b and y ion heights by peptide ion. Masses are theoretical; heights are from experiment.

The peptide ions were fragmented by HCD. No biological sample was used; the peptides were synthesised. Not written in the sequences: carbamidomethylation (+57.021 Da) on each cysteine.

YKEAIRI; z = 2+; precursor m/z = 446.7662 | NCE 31
132.102:2 [y1]
288.203:3 [y2]
292.166:8 [b2]
365.235:17 [y6²⁺]
381.219:2 [b6²⁺]
401.287:3 [y3]
421.208:4 [b3]
472.324:22 [y4]
601.367:100 [y5]
729.462:15 [y6]

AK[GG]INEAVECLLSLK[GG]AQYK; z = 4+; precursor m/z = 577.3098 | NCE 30
147.113:18 [y1]
310.176:20 [y2]
314.182:14 [b2]
335.680:24 [b5²⁺]
371.198:13 [b6²⁺]
376.208:8 [y5²⁺]
427.266:14 [b3]
432.751:9 [y6²⁺]
438.235:14 [y3]
476.267:15 [y7²⁺]
485.254:4 [b8²⁺]
509.272:48 [y4]
522.617:4 [y12³⁺]
532.809:15 [y8²⁺]
541.309:19 [b4]
589.351:8 [y9²⁺]
669.366:38 [y10²⁺]
670.352:93 [b5]
678.353:4 [b11²⁺]
733.887:34 [y11²⁺]
741.389:67 [b6]
751.410:57 [y5]
783.421:30 [y12²⁺]
818.940:6 [y13²⁺]
840.457:14 [b7]
864.494:31 [y6]
951.526:100 [y7]
1064.610:46 [y8]
1177.694:19 [y9]
1337.725:4 [y10]

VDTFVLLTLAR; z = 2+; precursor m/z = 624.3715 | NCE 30
215.103:26 [b2]
316.150:26 [b3]
460.288:41 [y4]
463.219:22 [b4]
562.287:8 [b5]
573.372:55 [y5]
675.371:5 [b6]
686.456:100 [y6]
785.524:57 [y7]
788.455:2 [b7]
932.593:21 [y8]
1033.641:18 [y9]
1148.667:11 [y10]

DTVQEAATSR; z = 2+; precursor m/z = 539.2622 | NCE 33
175.119:24 [y1]
217.082:35 [b2]
262.151:11 [y2]
316.150:11 [b3]
363.199:14 [y3]
434.236:33 [y4]
505.273:61 [y5]
634.315:90 [y6]
762.374:100 [y7]
861.442:30 [y8]

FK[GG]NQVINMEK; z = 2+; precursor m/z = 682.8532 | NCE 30
147.113:17 [y1]
276.155:17 [y2]
366.195:1 [b5²⁺]
390.214:21 [b2]
407.196:19 [y3]
479.759:3 [b7²⁺]
521.239:49 [y4]
609.319:18 [y9²⁺]
632.315:6 [b4]
634.323:41 [y5]
731.383:14 [b5]
733.391:27 [y6]
844.468:14 [b6]
861.450:19 [y7]
975.493:100 [y8]
1089.551:4 [b8]
1217.631:3 [y9]
1218.594:4 [b9]